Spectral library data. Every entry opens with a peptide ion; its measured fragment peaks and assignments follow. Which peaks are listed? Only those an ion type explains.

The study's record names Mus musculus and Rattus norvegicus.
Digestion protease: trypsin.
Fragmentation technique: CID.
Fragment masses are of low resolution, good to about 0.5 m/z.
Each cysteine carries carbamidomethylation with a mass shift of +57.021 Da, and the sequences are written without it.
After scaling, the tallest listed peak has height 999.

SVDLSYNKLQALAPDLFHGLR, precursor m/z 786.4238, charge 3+
302.03	51	b3
345.17	50	y3
477.90	272	y8^2
510.65	122	b9^2
610.41	129	b11^2
629.33	152	y5
686.09	87	y18^3
702.44	59	b13^2
724.52	103	y19^3 or y6-18
742.37	154	y6
847.00	46	y15^2
857.47	57	y7
928.91	123	y16^2
954.46	999	y8
955.45	378	y8 M+1
971.96	91	y17^2
1025.59	217	y9
1026.63	129	y9 M+1
1028.86	92	y18^2
1086.43	218	y19^2
1219.73	77	b11
1220.70	50	b11 M+1
1403.76	92	b13
Confidence: confident, 99%